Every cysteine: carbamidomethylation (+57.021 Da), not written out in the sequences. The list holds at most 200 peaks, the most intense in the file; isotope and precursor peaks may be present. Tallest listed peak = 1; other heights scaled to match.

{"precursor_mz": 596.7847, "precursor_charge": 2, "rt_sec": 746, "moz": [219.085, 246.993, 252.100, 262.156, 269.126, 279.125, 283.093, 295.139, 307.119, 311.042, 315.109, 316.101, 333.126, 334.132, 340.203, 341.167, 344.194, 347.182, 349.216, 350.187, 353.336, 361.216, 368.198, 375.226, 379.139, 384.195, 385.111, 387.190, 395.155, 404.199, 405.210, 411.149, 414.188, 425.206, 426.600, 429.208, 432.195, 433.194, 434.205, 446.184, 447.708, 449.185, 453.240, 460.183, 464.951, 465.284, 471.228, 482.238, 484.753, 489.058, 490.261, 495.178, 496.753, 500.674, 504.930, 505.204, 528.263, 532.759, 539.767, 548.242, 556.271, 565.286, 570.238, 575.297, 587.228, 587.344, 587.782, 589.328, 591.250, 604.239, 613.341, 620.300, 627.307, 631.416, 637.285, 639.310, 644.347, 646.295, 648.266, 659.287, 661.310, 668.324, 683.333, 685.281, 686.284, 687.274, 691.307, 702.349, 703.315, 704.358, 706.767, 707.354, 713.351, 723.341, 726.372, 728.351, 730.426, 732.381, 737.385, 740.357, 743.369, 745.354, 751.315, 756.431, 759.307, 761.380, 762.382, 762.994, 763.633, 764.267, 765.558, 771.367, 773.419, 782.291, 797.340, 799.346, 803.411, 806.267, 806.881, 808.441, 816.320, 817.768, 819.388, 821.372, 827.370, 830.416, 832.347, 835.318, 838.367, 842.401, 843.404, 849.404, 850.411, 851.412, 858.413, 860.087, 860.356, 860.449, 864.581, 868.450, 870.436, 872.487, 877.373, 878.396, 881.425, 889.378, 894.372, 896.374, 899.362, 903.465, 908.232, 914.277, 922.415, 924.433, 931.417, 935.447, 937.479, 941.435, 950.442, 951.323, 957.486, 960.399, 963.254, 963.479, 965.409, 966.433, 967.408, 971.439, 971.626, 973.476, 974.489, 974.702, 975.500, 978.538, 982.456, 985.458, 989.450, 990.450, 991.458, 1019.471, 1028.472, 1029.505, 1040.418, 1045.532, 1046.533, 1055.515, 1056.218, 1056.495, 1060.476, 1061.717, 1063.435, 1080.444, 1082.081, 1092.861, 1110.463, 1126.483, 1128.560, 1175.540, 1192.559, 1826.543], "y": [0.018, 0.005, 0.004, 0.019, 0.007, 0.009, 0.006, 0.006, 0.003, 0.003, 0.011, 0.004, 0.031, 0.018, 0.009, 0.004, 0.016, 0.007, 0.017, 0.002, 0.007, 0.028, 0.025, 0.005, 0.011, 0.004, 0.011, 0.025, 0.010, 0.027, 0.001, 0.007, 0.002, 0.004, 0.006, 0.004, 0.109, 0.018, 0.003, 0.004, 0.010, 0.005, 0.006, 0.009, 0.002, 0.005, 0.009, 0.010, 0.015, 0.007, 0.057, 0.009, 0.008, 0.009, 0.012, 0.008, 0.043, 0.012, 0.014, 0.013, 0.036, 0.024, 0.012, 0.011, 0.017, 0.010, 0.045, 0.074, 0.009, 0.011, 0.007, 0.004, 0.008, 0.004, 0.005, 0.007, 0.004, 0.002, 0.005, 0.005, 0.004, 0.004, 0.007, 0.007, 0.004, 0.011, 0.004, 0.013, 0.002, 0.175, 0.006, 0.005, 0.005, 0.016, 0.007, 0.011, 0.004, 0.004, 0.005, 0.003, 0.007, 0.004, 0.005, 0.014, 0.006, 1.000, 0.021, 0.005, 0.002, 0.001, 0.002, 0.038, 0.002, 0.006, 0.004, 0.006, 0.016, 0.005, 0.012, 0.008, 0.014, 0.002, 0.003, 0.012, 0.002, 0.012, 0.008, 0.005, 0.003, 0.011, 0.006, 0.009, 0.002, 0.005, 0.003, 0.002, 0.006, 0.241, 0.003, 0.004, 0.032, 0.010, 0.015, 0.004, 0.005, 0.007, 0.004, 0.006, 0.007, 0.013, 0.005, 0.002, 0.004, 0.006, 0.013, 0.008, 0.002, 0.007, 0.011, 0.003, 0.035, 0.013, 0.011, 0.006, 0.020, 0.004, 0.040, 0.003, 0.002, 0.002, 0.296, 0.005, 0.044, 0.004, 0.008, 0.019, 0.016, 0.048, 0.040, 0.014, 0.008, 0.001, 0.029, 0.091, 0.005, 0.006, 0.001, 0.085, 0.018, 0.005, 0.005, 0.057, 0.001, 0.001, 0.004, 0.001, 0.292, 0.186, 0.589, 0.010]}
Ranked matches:
#1 M(ox)ANVGDVEVSR, 99%
Chemical formula: C47H81N15O19S; Precursor mass error: -0.5 ppm; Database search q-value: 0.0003; Order not fixed by the main ion series: S10-R11
Ions assigned:
761.380	y7
1192.559	prec
974.489	y9
860.449	y8
704.358	y6
432.195	b4
1045.532	y10
589.328	y5
490.261	y4
587.782	prec-H2O^2+
975.500	y9 isotope
333.126	b3
361.216	y3
404.199	a4
762.382	y7 isotope
262.156	y2
433.194	b4 isotope
344.194	y3-NH3
931.417	b9
604.239	b6
315.109	b3-H2O
832.347	b8
639.310	b7-CH4SO
743.369	y7-H2O
269.126	b3-CH4SO
1046.533	y10 isotope
316.101	b3-NH3
703.315	b7
414.188	b4-H2O

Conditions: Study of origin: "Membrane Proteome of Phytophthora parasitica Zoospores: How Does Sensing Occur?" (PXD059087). The sample was prepared from Phytophthora nicotianae. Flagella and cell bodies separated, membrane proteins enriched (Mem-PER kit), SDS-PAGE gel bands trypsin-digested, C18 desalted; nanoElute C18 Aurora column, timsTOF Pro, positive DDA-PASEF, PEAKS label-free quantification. The peptides result from digestion with trypsin. MS used: timsTOF Pro.